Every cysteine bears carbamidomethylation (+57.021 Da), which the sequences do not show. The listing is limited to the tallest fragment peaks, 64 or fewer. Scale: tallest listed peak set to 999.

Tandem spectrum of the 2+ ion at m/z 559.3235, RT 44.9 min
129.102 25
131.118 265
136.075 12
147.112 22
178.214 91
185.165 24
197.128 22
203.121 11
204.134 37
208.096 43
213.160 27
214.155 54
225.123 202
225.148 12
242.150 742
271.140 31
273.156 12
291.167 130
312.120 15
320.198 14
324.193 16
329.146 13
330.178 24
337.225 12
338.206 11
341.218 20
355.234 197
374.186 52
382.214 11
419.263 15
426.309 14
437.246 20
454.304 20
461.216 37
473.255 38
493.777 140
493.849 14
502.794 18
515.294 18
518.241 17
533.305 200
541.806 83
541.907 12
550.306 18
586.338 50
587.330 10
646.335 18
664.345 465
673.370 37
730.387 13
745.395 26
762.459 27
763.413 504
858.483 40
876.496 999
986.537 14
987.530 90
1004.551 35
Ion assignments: 147.11: y1 +K | 204.13: y2 +G | 291.17: y3 +S | 533.31: y4 +K[GG] | 664.35: y5 +M | 763.41: y6 +V | 382.21: y6²⁺ | 876.50: y7 +L | 1004.55: y8 +Q | 242.15: b2 +LQ | 355.23: b3 +L | 454.30: b4 +V | 129.10: y1-H2O | 273.16: y3-H2O | 515.29: y4-H2O | 646.34: y5-H2O | 745.40: y6-H2O | 858.48: y7-H2O | 986.54: y8-H2O | 987.53: y8-NH3 | 493.78: y8-H2O²⁺ | 225.12: b2-NH3 | 337.23: b3-H2O | 338.21: b3-NH3 | 214.16: a2 | 426.31: a4 | 185.17: int. LV-CO | 213.16: int. LV | 330.18: int. K[GG]S | 341.22: int. QLV | 374.19: int. MK[GG] | 461.22: int. MK[GG]S | 473.26: int. VMK[GG] | 518.24: int. MK[GG]SG | 586.34: int. LVMK[GG]
Putative peptide: LQLVMK[GG]SGK (confidence 0.99)
Modifications: a diglycine remnant of ubiquitin on K6
Elemental formula: C48H88N14O14S
Calculated monoisotopic mass: 1116.6325 Da
Organism: Homo sapiens
Precursor neutral mass: 1116.632 Da

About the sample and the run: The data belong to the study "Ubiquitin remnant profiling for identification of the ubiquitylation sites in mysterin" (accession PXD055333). This one is from Homo sapiens. Sample conditions: strain: HEK293T; material: cells; genotype: mysterin RING finger and RZ finger mutant (H4014N/H4509A) overexpression; extract: K-ε-GG ubiquitin remnant peptide enrichment. Protein digestion was performed with trypsin. Mass spectrometer: Orbitrap Fusion Lumos. Fragmentation method: HCD.